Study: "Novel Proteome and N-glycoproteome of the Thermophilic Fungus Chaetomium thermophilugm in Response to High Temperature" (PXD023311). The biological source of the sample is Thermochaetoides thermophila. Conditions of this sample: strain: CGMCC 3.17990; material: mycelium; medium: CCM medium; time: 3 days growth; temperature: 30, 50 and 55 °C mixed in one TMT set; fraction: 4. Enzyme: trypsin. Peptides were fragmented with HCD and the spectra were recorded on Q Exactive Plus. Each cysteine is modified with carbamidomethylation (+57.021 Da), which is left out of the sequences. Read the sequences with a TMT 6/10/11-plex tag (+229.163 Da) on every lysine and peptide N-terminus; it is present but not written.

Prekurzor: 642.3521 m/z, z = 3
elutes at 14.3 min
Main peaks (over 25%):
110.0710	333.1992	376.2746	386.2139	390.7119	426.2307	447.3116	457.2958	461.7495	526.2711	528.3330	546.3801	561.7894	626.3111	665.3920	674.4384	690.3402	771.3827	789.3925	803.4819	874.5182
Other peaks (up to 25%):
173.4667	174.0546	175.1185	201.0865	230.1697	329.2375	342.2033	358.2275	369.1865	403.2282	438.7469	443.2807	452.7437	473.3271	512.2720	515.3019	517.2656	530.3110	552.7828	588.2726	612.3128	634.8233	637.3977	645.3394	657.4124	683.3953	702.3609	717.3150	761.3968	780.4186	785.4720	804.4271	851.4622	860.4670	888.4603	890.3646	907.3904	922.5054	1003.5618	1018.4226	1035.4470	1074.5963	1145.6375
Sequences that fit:
1. GAVAHN[Deamidated]AAEAEQVAK (0.99)
Theoretical neutral mass: 1924.0420 Da
Precursor mass error: -3.9 ppm
Protein's organism: Chaetomium thermophilum
Residues whose order the peaks leave open: G1-A2
Marked peaks: 110.0710 = imm. H, 201.0865 = int AE, 230.1697 = intact tag, 333.1992 = b(5)++, 358.2275 = b(2), 376.2746 = y(1), 390.7119 = b(6)++, 426.2307 = b(7)++, 447.3116 = y(2), 452.7437 = b(8)-H2O++, 457.2958 = b(3), 461.7495 = b(8)++, 517.2656 = b(9)-H2O++, 526.2711 = b(9)++, 528.3330 = b(4), 546.3801 = y(3), 552.7828 = b(10)-H2O++, 561.7894 = b(10)++, 626.3111 = b(11)++, 637.3977 = a(5), 657.4124 = y(4)-NH3, 665.3920 = b(5), 674.4384 = y(4), 690.3402 = b(12)++, 780.4186 = b(6), 785.4720 = y(5)-H2O, 803.4819 = y(5), 851.4622 = b(7), 874.5182 = y(6), 1003.5618 = y(7), 1074.5963 = y(8), 1145.6375 = y(9)